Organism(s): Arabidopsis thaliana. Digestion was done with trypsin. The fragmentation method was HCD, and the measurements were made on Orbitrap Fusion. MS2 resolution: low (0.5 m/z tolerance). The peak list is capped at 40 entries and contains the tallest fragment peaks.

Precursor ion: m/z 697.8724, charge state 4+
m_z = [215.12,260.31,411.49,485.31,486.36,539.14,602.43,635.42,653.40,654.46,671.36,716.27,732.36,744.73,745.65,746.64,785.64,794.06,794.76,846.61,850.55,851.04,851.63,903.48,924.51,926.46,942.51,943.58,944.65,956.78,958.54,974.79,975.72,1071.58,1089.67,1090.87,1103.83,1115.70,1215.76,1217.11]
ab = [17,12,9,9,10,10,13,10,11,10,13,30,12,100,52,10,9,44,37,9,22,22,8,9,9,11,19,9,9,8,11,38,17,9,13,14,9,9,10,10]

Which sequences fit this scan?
{"ELGGQADVDGFLVGGASLKPEFIDIIK": "confident"}

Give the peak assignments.
744.73 -> y14++; 794.06 -> y15++; 974.79 -> y8; 716.27 -> y13++; 850.55 -> y16++; 942.51 -> b10; 975.72 -> y8 13C; 1089.67 -> b11; 671.36 -> b7; 260.31 -> y2; 653.40 -> b7-H2O; 1217.11 -> y23++; 1215.76 -> y10; 485.31 -> b5; 1071.58 -> b11-H2O; 943.58 -> b10 13C; 924.51 -> b10-H2O or y17++; 956.78 -> b20++

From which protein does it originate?
Triosephosphate isomerase, cytosolic (CTIMC, P48491), residues 220 to 246.

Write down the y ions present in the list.
y2, y8, y10, y13, y14, y15, y16 and y23.